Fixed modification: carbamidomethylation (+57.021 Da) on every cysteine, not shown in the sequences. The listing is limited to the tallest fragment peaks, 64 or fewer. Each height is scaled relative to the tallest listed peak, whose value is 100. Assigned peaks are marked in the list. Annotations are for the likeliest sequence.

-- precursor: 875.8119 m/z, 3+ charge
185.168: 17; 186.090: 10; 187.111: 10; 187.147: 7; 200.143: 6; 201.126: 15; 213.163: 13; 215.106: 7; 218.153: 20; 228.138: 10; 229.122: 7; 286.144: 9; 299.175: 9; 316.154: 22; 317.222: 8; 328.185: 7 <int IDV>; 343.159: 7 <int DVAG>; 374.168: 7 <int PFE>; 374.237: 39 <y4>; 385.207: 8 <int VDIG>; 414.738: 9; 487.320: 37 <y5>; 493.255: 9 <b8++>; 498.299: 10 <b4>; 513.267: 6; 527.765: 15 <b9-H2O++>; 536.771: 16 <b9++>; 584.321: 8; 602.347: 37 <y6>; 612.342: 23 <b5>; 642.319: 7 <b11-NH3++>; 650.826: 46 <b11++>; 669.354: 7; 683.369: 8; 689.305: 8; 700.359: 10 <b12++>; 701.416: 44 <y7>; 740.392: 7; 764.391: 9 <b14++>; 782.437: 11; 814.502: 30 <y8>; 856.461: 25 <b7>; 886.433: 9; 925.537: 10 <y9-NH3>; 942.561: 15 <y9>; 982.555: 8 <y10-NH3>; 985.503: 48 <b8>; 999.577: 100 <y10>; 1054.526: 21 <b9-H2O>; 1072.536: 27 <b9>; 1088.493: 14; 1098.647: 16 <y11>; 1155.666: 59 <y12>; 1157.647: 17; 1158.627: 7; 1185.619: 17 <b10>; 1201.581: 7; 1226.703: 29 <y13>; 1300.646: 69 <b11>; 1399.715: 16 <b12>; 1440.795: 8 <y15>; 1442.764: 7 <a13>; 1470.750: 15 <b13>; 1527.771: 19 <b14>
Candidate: VLERNPFESIDVAGVGQLVDIGVAK
Confidence: secure
Formula: C117H193N31O37
Matched intensity: 75%
Bond coverage: 17 of 24
Observed mass: 2624.414 Da

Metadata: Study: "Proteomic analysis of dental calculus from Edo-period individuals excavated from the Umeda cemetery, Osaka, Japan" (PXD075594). Palaeoproteomic analysis of dental calculus from premodern commoners buried in an urban cemetery, used to identify dietary proteins and assess the accessibility of food items. Calculus from each individual was extracted separately, and EDTA and pellet fractions were analysed by LC-MS/MS alongside bone collagen stable isotope analysis. Experimental condition: organism: Homo sapiens; material: dental calculus (archaeological). Proteolysis was carried out with trypsin. Mass spectrometer Q Exactive Plus, fragmentation HCD.